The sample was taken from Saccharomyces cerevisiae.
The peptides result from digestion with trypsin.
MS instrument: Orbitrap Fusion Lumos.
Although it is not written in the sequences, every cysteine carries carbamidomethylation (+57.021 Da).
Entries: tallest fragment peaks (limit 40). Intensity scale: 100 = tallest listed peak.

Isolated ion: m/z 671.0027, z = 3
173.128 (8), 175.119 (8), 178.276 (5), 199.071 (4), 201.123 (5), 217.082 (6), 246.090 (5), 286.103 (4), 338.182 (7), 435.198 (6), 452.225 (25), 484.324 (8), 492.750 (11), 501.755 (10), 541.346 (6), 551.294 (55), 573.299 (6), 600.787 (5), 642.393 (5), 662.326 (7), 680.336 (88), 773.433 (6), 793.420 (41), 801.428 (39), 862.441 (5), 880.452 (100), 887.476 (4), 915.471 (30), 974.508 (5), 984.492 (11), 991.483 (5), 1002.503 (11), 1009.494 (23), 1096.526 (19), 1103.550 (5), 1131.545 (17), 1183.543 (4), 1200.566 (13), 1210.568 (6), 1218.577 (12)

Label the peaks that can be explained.
175.119 y1 | 338.182 y2 | 452.225 y3 | 551.294 y4 | 680.336 y5 | 793.420 y6 | 880.452 y7 | 1009.494 y8 | 1096.526 y9 | 1210.568 y10 | 484.324 b4 | 541.346 b5 | 801.428 b7 | 915.471 b8 | 1002.503 b9 | 501.755 b9(2+) | 1131.545 b10 | 1218.577 b11 | 435.198 y3-17 | 662.326 y5-18 | 862.441 y7-18 | 991.483 y8-18 | 984.492 b9-18 | 492.750 b9-18(2+) | 1200.566 b11-18 | 600.787 b11-18(2+) | 773.433 a7 | 887.476 a8 | 974.508 a9 | 1103.550 a10 | 173.128 int. SL-28 | 199.071 int. SE-18 | 201.123 int. SL | 217.082 int. SE | 246.090 int. MN

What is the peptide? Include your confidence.
- IRTLGEMNSESLEVNYR [almost certain]

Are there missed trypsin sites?
The chain stayed uncut after R2, which makes 1.

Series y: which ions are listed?
y1, y2, y3, y4, y5, y6, y7, y8, y9 and y10.